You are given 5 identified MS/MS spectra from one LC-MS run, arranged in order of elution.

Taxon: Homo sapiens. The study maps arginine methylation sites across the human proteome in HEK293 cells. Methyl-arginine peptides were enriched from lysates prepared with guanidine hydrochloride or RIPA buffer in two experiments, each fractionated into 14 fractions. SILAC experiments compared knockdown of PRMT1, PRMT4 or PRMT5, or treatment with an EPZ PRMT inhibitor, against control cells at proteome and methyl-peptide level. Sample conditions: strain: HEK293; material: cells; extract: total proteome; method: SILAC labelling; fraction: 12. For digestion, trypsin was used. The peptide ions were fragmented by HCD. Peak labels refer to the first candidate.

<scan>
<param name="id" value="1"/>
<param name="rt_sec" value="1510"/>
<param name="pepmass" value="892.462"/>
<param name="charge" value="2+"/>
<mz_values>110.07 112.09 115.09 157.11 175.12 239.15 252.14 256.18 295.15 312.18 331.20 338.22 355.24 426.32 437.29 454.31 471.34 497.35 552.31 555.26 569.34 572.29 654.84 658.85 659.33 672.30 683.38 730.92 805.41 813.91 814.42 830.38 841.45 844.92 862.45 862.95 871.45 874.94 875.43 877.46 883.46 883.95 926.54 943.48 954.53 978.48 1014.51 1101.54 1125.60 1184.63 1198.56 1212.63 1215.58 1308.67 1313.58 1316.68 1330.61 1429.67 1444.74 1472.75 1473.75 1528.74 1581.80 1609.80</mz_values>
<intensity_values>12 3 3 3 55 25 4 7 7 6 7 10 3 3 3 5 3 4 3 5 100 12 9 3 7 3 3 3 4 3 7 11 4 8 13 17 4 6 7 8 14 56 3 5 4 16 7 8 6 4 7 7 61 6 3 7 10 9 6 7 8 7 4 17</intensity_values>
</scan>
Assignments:
- b5, 569.34
- y11, 1215.58
- precursor-NH3^2, 883.95
- y1, 175.12
- b2-NH3, 239.15
- b15, 1609.80
- precursor-H2O^2, 883.46
- H immonium, 110.07
- y4, 572.29
- y7, 830.38
- b3-NH3, 338.22
- y12, 1330.61
- y13, 1429.67
- b14 13C, 1473.75
- y10, 1101.54
- b14, 1472.75
- y14, 1528.74
- y11-NH3, 1198.56
- b2, 256.18
- y9, 1014.51
- y2-NH3, 295.15
- y5, 659.33
- b12, 1212.63
- y2, 312.18
- b11, 1125.60
- a14, 1444.74
- y8, 943.48
- y4-NH3, 555.26
- b4, 454.31
- b8, 841.45
- b15^2, 805.41
- a12, 1184.63
- a15, 1581.80
- b9, 954.53
- b6, 683.38
- b5-NH3, 552.31
- y12-NH3, 1313.58
- a4, 426.32
- b4-NH3, 437.29
- a9, 926.54
- R-NH3 immonium, 112.09
- b3, 355.24
- y1-H2O, 157.11
Call: VRVVDNSALGNSPYHR (confidence 99%)
Matched intensity: 79%
Bonds covered: 12 of 15
Protein: Large ribosomal subunit protein uL14m (MRPL14, Q6P1L8)
Position in protein: 38-53

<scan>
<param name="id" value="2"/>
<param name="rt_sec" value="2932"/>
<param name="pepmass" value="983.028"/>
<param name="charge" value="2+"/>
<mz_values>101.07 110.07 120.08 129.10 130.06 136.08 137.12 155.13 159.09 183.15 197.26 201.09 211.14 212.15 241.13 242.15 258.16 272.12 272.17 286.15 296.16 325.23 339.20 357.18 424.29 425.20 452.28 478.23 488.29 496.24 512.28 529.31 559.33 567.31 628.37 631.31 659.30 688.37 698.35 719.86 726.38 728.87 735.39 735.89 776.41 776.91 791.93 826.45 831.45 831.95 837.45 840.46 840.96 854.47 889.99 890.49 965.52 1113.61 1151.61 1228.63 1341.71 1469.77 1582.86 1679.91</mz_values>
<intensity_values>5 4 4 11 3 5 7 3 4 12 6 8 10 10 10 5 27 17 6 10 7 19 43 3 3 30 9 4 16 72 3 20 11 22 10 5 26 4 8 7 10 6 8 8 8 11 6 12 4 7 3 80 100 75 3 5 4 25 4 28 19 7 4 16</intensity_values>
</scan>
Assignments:
- y14^2 13C, 840.96
- y14^2, 840.46
- y7, 854.47
- PLQ internal, 339.20
- y10, 1228.63
- a2, 258.16
- y9, 1113.61
- PLQID internal, 567.31
- y4, 529.31
- y11, 1341.71
- y14, 1679.91
- y1-H2O, 129.10
- y5, 628.37
- y12-H2O^2, 726.38
- b2, 286.15
- PLQI internal, 452.28
- PLQIDM internal, 698.35
- y12^2 13C, 735.89
- y12^2, 735.39
- y14-NH3^2, 831.95
- y12, 1469.77
- y13^2, 791.93
- Q immonium, 101.07
- y15^2 13C, 890.49
- y14-H2O^2, 831.45
- W immonium, 159.09
- y13, 1582.86
- y7-NH3, 837.45
- y4-NH3, 512.28
- QID internal, 357.18
- y15^2, 889.99
Call: WVPLQIDMKPEVPREK (confidence 99%)
Matched intensity: 62%
Bonds covered: 10 of 15
Protein: La-related protein 1 (LARP1, Q6PKG0)
Position in protein: 252-267

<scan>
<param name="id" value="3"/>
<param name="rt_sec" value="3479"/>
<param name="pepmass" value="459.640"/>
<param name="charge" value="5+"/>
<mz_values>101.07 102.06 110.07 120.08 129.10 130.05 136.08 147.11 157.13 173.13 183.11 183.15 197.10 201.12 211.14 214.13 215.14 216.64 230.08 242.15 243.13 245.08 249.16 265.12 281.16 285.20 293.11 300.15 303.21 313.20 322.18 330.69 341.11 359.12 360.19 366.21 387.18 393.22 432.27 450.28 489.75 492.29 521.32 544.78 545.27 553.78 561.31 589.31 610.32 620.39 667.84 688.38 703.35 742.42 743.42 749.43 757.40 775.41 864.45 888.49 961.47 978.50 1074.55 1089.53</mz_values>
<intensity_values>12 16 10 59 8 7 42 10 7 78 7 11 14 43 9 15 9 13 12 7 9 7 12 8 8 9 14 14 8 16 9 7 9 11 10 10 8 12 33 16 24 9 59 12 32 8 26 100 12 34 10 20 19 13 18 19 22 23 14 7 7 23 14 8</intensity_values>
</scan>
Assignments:
- b5, 589.31
- SL-CO internal, 173.13
- y4, 521.32
- F immonium, 120.08
- SL internal, 201.12
- y5, 620.39
- y3-H2O, 432.27
- y9-NH3^2, 545.27
- a5, 561.31
- y8^2, 489.75
- y8, 978.50
- b7, 775.41
- b7-H2O, 757.40
- b6, 688.38
- y6, 749.43
- y12^2, 703.35
- b3, 313.20
- E immonium, 102.06
- y3, 450.28
- b2, 214.13
- y7, 864.45
- b2-NH3, 197.10
- b10, 1074.55
- LAD internal, 300.15
- y9-H2O^2, 544.78
- Q immonium, 101.07
- y10^2, 610.32
- ND internal, 230.08
- NDE internal, 359.12
- y1, 147.11
- y11^2, 667.84
- y6-H2O^2, 366.21
- NDE-H2O internal, 341.11
- a3, 285.20
- y9^2, 553.78
- y1-H2O, 129.10
- y2, 303.21
- y9-NH3, 1089.53
- SLAD internal, 387.18
- SL-H2O internal, 183.11
- LQ internal, 242.15
- DE internal, 245.08
- b8, 888.49
- y8-NH3, 961.47
Call: GRVFEVSLADLQNDEVAFRK as its M+1 isotope (confidence 90%)
Matched intensity: 79%
Bonds covered: 17 of 19
Protein: Small ribosomal subunit protein eS1 (RPS3A, P61247)
Position in protein: 64-83

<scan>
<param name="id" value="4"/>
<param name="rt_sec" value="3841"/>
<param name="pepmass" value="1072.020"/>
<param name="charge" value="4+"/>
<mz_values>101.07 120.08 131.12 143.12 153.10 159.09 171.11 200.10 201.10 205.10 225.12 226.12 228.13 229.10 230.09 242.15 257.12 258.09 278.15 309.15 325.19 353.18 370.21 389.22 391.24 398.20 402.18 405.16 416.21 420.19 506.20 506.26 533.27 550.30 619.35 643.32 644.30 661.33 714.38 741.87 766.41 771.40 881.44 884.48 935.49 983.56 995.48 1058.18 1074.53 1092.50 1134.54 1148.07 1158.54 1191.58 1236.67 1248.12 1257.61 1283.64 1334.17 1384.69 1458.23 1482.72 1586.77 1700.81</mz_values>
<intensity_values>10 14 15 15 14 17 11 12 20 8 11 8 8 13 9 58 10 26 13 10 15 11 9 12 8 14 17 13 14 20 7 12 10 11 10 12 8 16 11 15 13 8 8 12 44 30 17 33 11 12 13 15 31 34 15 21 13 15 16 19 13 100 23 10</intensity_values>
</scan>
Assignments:
- AGI internal, 242.15
- y16^2, 935.49
- y20^2, 1191.58
- y27^3, 1058.18
- y9, 983.56
- y27^2, 1586.77
- y21^2, 1248.12
- y24^2, 1384.69
- y23^2, 1334.17
- y22^2, 1283.64
- a2, 143.12
- y19^2, 1148.07
- F immonium, 120.08
- b5-H2O, 398.20
- b5, 416.21
- b2-H2O, 153.10
- y25^2, 1458.23
- PC(+57.02)F internal, 405.16
- b10, 884.48
- b8, 714.38
- y18^2, 1074.53
- b2, 171.11
- y29^2, 1700.81
- QAG internal, 257.12
- Q immonium, 101.07
- QAGI internal, 370.21
- b9, 771.40
- PC(+57.02)FT internal, 506.20
Call: AVSTGVQAGIPMPC(+57.02)FTTALSFYDGYRHEMLPASLIQAQR as its M+1 isotope (confidence 90%)
Matched intensity: 47%
Bonds covered: 16 of 38
Protein: 6-phosphogluconate dehydrogenase, decarboxylating (PGD, P52209)
Position in protein: 409-447

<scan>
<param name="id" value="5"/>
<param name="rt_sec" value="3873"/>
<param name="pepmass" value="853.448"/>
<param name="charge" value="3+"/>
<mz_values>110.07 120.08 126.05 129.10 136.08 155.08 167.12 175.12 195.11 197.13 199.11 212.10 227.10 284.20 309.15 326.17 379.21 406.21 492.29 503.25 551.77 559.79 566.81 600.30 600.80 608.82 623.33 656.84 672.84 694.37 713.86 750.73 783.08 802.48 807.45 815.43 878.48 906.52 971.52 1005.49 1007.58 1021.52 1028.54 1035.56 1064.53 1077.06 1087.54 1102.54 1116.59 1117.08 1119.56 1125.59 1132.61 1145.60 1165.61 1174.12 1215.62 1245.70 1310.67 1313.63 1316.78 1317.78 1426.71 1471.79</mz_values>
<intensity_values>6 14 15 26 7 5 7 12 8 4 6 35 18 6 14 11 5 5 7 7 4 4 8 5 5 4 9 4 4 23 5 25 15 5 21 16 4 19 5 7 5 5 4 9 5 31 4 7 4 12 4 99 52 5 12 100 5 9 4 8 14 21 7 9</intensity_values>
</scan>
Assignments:
- y20^2, 1174.12
- y19^2, 1125.59
- y10, 1132.61
- b3, 212.10
- y18^2, 1077.06
- y6, 694.37
- y7, 807.45
- y8, 906.52
- PE internal, 227.10
- y21^3, 815.43
- y20^3, 783.08
- F immonium, 120.08
- b4, 309.15
- y20-NH3^2, 1165.61
- y19-NH3^2, 1117.08
- y1, 175.12
- PEV internal, 326.17
- y9, 1035.56
- y13, 1471.79
- y11, 1245.70
- y5, 623.33
- b12, 1313.63
- y10^2, 566.81
- PP internal, 195.11
- PP-CO internal, 167.12
- b13, 1426.71
- y4, 492.29
- PE-CO internal, 199.11
- VIA internal, 284.20
- GP internal, 155.08
- y16^2, 971.52
- b5, 406.21
- y3, 379.21
- b13^2, 713.86
- y17^2, 1028.54
- b10, 1087.54
- y19-H2O^2, 1116.59
- y15^2, 878.48
Call: GGPPPPNWRQPELPEVIAMLGFR (confidence 99%)
Matched intensity: 76%
Bonds covered: 18 of 22
Protein: Catenin delta-1 (CTNND1, O60716)
Position in protein: 356-378